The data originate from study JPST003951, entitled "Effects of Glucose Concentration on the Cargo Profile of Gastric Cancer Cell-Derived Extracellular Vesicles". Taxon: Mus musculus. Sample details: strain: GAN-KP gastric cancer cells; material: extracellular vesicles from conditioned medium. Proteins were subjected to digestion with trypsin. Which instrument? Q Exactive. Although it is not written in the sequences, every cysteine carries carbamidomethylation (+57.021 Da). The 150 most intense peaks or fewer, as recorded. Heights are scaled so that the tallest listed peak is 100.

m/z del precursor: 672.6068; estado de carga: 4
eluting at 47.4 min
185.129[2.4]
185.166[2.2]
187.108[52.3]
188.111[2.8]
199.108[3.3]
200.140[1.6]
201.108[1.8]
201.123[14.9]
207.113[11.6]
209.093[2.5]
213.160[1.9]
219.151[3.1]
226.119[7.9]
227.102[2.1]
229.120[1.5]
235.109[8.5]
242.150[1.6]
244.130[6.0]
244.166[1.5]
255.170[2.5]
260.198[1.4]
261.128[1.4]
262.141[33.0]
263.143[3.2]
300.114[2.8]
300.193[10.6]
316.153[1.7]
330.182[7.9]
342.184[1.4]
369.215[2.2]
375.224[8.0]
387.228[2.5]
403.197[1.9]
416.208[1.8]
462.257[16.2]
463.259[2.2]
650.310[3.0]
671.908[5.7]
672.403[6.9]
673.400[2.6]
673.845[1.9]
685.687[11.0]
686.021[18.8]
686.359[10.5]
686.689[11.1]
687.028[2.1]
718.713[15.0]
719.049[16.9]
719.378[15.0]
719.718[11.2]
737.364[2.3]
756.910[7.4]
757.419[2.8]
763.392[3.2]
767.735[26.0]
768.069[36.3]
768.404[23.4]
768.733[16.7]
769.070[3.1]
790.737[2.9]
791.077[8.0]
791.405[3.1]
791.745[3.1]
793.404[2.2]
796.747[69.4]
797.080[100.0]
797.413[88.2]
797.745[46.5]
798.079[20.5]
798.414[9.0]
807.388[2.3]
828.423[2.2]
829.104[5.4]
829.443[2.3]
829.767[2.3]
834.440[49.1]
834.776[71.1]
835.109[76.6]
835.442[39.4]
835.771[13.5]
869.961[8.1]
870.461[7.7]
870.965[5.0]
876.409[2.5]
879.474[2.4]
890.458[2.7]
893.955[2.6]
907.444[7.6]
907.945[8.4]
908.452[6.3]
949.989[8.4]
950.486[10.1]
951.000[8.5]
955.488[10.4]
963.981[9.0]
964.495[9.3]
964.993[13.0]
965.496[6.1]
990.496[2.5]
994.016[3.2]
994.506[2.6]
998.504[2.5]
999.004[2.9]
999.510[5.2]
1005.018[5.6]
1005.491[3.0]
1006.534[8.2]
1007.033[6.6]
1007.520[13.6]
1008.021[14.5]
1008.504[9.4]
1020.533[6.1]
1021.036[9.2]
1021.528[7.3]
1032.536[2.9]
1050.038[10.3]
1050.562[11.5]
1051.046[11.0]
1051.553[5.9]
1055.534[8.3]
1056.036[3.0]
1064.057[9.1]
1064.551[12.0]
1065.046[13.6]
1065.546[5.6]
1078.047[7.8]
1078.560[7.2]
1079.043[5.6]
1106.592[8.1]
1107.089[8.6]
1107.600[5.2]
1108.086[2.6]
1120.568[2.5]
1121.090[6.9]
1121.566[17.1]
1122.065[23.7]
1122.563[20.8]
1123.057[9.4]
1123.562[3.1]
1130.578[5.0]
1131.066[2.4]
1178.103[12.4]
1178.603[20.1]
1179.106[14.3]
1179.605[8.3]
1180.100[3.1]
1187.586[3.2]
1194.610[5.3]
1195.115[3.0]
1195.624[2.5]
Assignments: 262.141 is y2+ +DK, 375.224 is y3+ +L, 462.257 is y4+ +S, 756.910 is y14++, 869.961 is y16++ +PE, 685.687 is y18+++ +CR, 718.713 is y19+++ +V, 767.735 is y20+++ +F, 1194.610 is y21++ +S, 796.747 is y21+++, 834.440 is y22+++ +I, 187.108 is b2+ +SV, 300.193 is b3+ +I, 387.228 is b4+ +S, 244.130 is y2-H2O+, 369.215 is b4-H2O+, 185.166 is internal VI-CO, 199.108 is internal PT, 201.123 is internal IS, 207.113 is internal SF-CO, 209.093 is internal PE-H2O, 213.160 is internal VI, 226.119 is internal AGP, 227.102 is internal PE, 229.120 is internal LD, 235.109 is internal SF, 316.153 is internal SLD, 342.184 is internal PML, 416.208 is internal VCR, 188.111 is b2+ iso1, 263.143 is y2+ iso1, 463.259 is y4+ iso1, 686.021 is y18+++ iso1, 686.359 is y18+++ iso2, 686.689 is y18+++ iso3, 719.049 is y19+++ iso1, 719.378 is y19+++ iso2, 719.718 is y19+++ iso3, 757.419 is y14++ iso1, 768.069 is y20+++ iso1, 768.404 is y20+++ iso2, 768.733 is y20+++ iso3, 797.080 is y21+++ iso1, 797.413 is y21+++ iso2, 797.745 is y21+++ iso3, 834.776 is y22+++ iso1, 835.109 is y22+++ iso2, 835.442 is y22+++ iso3, 870.461 is y16++ iso1, 870.965 is y16++ iso2, 1195.115 is y21++ iso1, 1195.624 is y21++ iso2
Assignment: SVISFVCRPEAGPTNRPMLISLDK
Match confidence: probable, 90%
Modified residues: only the fixed ones
Calculated monoisotopic mass: 2686.3935 Da
Mass error: +1.7 ppm
Bonds covered: 10 of 23
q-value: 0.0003
Protein match: Cation-independent mannose-6-phosphate receptor (Igf2r, Q07113)
Taxon: Mus musculus
Residues the ladder does not order: S1-V2, C7-R8, P9-E10, A11-I20, D23-K24